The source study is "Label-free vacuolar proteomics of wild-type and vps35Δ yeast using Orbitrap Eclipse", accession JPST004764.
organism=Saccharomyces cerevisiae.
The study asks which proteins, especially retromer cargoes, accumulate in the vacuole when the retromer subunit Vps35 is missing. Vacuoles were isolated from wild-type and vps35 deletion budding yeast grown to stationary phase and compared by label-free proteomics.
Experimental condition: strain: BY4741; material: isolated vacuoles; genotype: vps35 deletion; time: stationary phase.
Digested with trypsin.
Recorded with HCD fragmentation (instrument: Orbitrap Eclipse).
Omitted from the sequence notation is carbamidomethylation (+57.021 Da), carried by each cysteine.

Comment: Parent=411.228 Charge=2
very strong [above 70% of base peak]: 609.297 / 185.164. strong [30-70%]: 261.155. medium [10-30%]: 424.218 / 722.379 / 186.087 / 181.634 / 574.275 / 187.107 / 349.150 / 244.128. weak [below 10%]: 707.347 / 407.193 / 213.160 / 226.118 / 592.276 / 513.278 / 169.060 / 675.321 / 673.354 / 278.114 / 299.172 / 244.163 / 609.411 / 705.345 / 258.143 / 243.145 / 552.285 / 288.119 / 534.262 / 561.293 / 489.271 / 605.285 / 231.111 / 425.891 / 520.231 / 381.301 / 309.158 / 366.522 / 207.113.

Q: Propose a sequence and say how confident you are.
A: VIGQYNK (99%)

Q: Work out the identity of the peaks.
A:
- 185.164: a2+
- 186.087: internal GQ
- 213.160: b2+
- 243.145: y2-H2O+
- 244.128: y2-NH3+
- 261.155: y2+
- 278.114: internal YN
- 299.172: internal IGQ
- 349.150: internal GQY
- 407.193: y3-NH3+
- 424.218: y3+
- 534.262: y4-H2O+
- 561.293: b5+
- 592.276: y5-NH3+
- 609.297: y5+
- 705.345: y6-NH3+
- 722.379: y6+

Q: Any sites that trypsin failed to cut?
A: Zero.

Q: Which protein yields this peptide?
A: ER export of PMA1 protein 1 (EXP1, Q07541), residues 100 to 106.

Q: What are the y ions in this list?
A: y2, y3, y5 and y6.